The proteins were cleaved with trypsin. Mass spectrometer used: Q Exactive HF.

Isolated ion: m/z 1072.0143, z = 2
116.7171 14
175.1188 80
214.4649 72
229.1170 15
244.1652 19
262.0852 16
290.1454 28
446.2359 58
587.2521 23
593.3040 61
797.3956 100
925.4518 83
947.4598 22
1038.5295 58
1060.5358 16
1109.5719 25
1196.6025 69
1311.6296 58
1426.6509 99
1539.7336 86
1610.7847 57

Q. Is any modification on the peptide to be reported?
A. Yes, it has oxidation on M5.

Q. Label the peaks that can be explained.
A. 175.1188 is y1 +R, 290.1454 is y2 +D, 446.2359 is y4 +GV, 593.3040 is y5 +F, 797.3956 is y7 +GF, 925.4518 is y8 +Q, 1038.5295 is y9 +L, 1109.5719 is y10 +A, 1196.6025 is y11 +S, 1311.6296 is y12 +D, 1426.6509 is y13 +D, 1539.7336 is y14 +L, 1610.7847 is y15 +A, 587.2521 is b6-NH3, 244.1652 is a3, 229.1170 is internal LD, 262.0852 is internal NM[Oxidation]

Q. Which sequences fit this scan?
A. GLTNM[Oxidation]ALDDSALQGFFGVDR
Certainty: 99%

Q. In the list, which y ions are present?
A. y1, y2, y4, y5, y7, y8, y9, y10, y11, y12, y13, y14 and y15.